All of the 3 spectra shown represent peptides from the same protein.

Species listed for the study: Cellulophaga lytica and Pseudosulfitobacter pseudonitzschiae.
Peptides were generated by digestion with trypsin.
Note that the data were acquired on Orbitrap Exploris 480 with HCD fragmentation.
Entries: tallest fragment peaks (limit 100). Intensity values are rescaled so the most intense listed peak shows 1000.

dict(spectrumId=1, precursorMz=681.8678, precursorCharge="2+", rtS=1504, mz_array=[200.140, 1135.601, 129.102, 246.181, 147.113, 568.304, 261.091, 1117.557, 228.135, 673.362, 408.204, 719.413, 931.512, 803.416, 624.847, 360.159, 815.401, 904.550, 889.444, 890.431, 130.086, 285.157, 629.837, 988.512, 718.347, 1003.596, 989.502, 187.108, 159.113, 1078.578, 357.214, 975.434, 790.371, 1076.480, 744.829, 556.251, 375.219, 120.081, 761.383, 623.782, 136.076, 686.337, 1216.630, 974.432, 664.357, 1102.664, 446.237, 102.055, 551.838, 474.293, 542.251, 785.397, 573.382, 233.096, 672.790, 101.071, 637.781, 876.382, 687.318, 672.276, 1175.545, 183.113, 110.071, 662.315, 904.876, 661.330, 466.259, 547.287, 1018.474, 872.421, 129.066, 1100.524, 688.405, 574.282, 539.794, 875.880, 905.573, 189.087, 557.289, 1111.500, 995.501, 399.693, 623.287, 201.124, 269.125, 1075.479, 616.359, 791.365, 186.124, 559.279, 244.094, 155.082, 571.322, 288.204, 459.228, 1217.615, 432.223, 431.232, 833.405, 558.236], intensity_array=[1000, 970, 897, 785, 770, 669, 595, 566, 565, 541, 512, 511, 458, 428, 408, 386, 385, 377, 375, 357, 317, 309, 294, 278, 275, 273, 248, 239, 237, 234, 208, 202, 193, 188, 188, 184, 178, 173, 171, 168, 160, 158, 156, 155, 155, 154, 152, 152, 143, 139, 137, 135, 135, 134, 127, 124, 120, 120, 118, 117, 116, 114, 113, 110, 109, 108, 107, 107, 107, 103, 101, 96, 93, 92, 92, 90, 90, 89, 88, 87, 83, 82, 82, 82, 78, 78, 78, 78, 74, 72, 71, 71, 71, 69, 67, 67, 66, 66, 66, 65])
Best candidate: NLGFKDDVVEVK
Reliability: 0.99
Lower-ranked matches: none close
Fragment matches: 102.055 imm(E); 120.081 imm(F); 129.102 y1-H2O; 130.086 y1-NH3; 147.113 y1; 200.140 a2; 228.135 b2; 246.181 y2; 285.157 b3; 357.214 y3-H2O; 432.223 b4; 466.259 y8²⁺; 474.293 y4; 539.794 y9²⁺; 559.279 b10²⁺; 568.304 y10²⁺; 624.847 y11²⁺; 785.397 y7-H2O; 790.371 b7; 803.416 y7; 872.421 b8-NH3; 889.444 b8; 931.512 y8; 988.512 b9; 1078.578 y9; 1100.524 b10-NH3; 1117.557 b10; 1135.601 y10; 1216.630 b11

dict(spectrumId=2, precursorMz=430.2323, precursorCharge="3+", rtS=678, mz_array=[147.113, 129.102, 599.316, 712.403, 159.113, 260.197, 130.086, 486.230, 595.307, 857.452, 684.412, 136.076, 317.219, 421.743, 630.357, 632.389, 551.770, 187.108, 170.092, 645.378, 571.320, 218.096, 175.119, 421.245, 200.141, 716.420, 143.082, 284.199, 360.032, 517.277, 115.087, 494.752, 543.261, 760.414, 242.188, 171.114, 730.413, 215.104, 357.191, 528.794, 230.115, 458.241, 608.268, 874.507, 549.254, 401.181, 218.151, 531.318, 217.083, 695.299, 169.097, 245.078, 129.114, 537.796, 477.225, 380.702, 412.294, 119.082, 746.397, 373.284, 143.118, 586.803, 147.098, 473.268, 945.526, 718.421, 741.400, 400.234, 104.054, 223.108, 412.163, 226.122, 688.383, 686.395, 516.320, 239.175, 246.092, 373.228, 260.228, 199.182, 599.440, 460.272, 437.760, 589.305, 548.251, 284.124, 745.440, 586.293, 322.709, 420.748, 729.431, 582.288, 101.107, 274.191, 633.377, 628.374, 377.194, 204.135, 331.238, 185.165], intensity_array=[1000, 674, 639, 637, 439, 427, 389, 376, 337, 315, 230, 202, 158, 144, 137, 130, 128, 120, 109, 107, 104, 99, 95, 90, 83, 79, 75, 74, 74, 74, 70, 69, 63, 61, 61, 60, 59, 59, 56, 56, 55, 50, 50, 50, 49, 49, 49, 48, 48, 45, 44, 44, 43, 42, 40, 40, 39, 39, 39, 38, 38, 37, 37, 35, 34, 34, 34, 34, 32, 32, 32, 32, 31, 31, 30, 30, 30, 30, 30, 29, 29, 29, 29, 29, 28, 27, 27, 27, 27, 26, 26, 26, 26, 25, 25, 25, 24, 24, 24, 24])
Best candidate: VDEANKTAEALK
Reliability: 0.99
Lower-ranked matches: none close
Fragment matches: 101.107 imm(K); 129.102 y1-H2O; 130.086 y1-NH3; 147.113 y1; 187.108 a2; 215.104 b2; 242.188 y2-H2O; 260.197 y2; 331.238 y3; 437.760 y8²⁺; 460.272 y4; 473.268 y9²⁺; 528.794 y10-H2O²⁺; 531.318 y5; 537.796 y10²⁺; 586.293 y11-H2O²⁺; 586.803 y11-NH3²⁺; 595.307 y11²⁺; 874.507 y8; 945.526 y9

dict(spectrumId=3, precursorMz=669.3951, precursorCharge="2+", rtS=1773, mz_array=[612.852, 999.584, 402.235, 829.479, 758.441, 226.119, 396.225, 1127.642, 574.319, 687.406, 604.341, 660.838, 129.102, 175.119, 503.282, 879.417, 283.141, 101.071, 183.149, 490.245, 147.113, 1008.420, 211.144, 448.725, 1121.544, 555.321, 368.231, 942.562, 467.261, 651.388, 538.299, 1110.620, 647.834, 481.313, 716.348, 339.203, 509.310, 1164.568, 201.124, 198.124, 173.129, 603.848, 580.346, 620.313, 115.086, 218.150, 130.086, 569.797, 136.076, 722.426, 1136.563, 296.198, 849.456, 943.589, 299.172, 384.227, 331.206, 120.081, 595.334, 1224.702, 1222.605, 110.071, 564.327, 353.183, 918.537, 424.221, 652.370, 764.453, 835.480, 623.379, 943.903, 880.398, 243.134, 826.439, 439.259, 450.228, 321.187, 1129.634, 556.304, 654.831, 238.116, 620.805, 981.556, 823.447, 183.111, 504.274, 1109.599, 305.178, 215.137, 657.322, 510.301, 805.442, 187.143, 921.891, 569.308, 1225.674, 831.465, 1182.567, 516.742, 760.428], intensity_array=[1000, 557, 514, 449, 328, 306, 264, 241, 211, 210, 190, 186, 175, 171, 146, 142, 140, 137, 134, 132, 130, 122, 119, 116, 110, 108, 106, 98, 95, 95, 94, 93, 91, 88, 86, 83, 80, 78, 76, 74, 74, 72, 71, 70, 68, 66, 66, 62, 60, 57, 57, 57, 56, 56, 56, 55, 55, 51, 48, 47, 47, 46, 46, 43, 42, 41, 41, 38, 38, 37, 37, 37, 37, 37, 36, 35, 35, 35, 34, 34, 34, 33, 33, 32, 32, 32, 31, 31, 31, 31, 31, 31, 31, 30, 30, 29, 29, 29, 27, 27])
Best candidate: IPQGLAALATPSAK
Reliability: 0.99
Lower-ranked matches: none close
Fragment matches: 101.071 imm(Q); 129.102 y1-H2O; 130.086 y1-NH3; 147.113 y1; 183.149 a2; 198.124 internal PQ-CO; 201.124 y2-NH3; 211.144 b2; 218.150 y2; 226.119 internal PQ; 283.141 internal PQG; 299.172 internal QGL; 339.203 b3; 368.231 a4; 384.227 y4-H2O; 396.225 b4; 402.235 y4; 467.261 internal PQGLA; 481.313 a5; 503.282 y5; 509.310 b5; 538.299 internal PQGLAA; 555.321 y12-H2O²⁺; 556.304 y6-H2O; 564.327 y12²⁺; 574.319 y6; 580.346 b6; 603.848 y13-H2O²⁺; 604.341 y13-NH3²⁺; 612.852 y13²⁺; 651.388 b7; 687.406 y7; 758.441 y8; 829.479 y9; 918.537 b10-H2O; 942.562 y10; 999.584 y11; 1110.620 y12-NH3; 1127.642 y12; 1224.702 y13

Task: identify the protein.
Large ribosomal subunit protein bL9 (rplI, F0RHN5, Cellulophaga lytica).

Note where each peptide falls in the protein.
NLGFKDDVVEVK (11-22), IPQGLAALATPSAK (31-44), VDEANKTAEALK (62-73).

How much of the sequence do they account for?
Covered residues: 38/150 (25%).